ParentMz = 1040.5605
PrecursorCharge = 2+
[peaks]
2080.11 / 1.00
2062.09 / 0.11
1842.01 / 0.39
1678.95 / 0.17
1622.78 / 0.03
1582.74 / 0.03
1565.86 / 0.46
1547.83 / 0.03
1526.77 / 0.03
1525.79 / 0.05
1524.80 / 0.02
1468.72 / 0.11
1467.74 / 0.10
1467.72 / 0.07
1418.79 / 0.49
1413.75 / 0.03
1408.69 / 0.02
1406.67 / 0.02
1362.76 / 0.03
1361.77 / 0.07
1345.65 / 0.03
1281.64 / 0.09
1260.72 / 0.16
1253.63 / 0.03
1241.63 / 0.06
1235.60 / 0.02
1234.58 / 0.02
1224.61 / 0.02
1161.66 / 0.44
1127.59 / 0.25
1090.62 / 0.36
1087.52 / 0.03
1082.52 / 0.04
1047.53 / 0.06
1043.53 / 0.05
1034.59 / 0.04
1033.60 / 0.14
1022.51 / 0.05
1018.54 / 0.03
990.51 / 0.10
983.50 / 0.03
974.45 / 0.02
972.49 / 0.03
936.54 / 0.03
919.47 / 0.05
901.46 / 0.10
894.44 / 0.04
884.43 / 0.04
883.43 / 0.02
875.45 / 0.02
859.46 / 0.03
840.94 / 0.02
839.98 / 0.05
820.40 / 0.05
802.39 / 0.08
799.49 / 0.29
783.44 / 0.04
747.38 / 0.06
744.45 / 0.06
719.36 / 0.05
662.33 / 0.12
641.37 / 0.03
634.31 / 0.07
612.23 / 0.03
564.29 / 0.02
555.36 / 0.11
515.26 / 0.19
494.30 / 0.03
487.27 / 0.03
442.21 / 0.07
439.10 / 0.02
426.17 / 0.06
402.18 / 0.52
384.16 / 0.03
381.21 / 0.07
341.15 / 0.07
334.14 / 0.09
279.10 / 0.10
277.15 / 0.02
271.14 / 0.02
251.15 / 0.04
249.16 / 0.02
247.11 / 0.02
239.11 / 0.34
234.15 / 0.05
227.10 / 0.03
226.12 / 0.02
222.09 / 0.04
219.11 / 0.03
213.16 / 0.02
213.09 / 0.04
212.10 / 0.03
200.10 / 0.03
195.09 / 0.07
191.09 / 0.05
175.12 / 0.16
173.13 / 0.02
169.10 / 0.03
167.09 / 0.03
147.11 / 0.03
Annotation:
m/z 169.10: PA internal
m/z 175.12: y1
m/z 213.16: LV internal
m/z 226.12: AGP internal
m/z 239.11: b2
m/z 402.18: b3
m/z 487.27: a4
m/z 515.26: b4
m/z 555.36: y5
m/z 662.33: b5
m/z 719.36: b6
m/z 783.44: y15++
m/z 799.49: y7
m/z 802.39: b7-H2O
m/z 820.40: b7
m/z 839.98: y16++
m/z 901.46: b8-H2O
m/z 919.47: b8
m/z 936.54: y8
m/z 972.49: b9-H2O
m/z 990.51: b9
m/z 1033.60: y9
m/z 1047.53: b10
m/z 1090.62: y10
m/z 1161.66: y11
m/z 1260.72: y12
m/z 1281.64: b12
m/z 1361.77: y13
m/z 1418.79: y14
m/z 1565.86: y15
m/z 1678.95: y16
m/z 1842.01: y17
m/z 2080.11: prec
Top hit: THYLFGTVAGPHPFPALVR
Confidence in the match: 0.99
Mods: none; Formula: C100H146N26O23; Monoisotopic mass: 2079.1054 Da; Mass error: +0.5 ppm; Share of listed intensity explained: 68%; Bonds covered: 13 of 18; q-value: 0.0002; Protein match: Tryptophan synthase beta chain (trpB, A0ABY3ZAP8); Position in protein: 197-215; Neutral mass: 2079.106 Da; Order not fixed by the main ion series: T1-H2, P13-F14, P15-V18

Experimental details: Taxonomy: Streptomyces rimosus subsp. rimosus. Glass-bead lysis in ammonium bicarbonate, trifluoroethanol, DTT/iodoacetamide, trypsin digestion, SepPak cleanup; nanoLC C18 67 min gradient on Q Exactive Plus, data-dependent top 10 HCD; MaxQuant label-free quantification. Sample details: material: cells. Protease used: trypsin. Processing: isotope clusters collapsed and converted to charge 1; other peaks left as measured.